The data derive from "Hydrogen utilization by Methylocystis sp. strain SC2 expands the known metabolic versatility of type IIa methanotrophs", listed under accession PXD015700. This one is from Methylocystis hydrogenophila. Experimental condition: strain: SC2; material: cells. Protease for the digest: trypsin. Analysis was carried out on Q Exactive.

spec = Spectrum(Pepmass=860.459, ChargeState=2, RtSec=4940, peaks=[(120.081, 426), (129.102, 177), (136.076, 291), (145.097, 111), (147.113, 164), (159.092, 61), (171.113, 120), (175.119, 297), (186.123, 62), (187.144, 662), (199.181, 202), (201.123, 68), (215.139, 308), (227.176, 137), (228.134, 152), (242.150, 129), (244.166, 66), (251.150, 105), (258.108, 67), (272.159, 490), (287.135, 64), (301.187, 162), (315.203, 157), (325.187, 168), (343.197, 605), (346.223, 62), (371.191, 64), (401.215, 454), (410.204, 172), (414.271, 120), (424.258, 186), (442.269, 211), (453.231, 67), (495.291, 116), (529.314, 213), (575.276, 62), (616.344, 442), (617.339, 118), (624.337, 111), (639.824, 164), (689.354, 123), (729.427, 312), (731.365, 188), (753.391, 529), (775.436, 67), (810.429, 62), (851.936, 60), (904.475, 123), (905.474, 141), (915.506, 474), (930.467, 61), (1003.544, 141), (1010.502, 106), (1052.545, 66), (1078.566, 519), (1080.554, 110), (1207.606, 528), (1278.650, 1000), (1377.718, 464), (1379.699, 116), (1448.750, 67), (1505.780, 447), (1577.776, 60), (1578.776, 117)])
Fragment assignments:
| m/z | ion |
|---|---|
| 136.076 | Y immonium |
| 159.092 | W immonium |
| 171.113 | int. LG |
| 175.119 | y1 |
| 187.144 | a2 |
| 201.123 | int. LS |
| 215.139 | b2 |
| 228.134 | int. GAV |
| 242.150 | int. LGA |
| 244.166 | a3 |
| 272.159 | b3 |
| 287.135 | y2-NH3 |
| 315.203 | a4 |
| 325.187 | b4-H2O |
| 343.197 | b4 |
| 371.191 | int. AVAE |
| 401.215 | y3 |
| 414.271 | a5 |
| 424.258 | b5-H2O |
| 442.269 | b5 |
| 495.291 | b6-H2O |
| 529.314 | y4 |
| 616.344 | y5 |
| 624.337 | b7-H2O |
| 639.824 | y10^2 |
| 689.354 | y11^2 |
| 729.427 | y6 |
| 753.391 | y13^2 |
| 851.936 | prec-NH3^2 |
| 915.506 | y7 |
| 1078.566 | y8 |
| 1207.606 | y9 |
| 1278.650 | y10 |
| 1377.718 | y11 |
| 1448.750 | y12 |
| 1505.780 | y13 |
Sequences that fit:
1) TLGAVAEYWLSKPER - almost certain, 99%
PTMs: none | Intensity explained: 75% | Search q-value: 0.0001 | Protein match: Class I poly(R)-hydroxyalkanoic acid synthase (phaC, A0A3G8M0J8) | Residues: 134-148 | Neutral mass: 1718.903 Da | Order taken from the database: T1-L2, P13-E14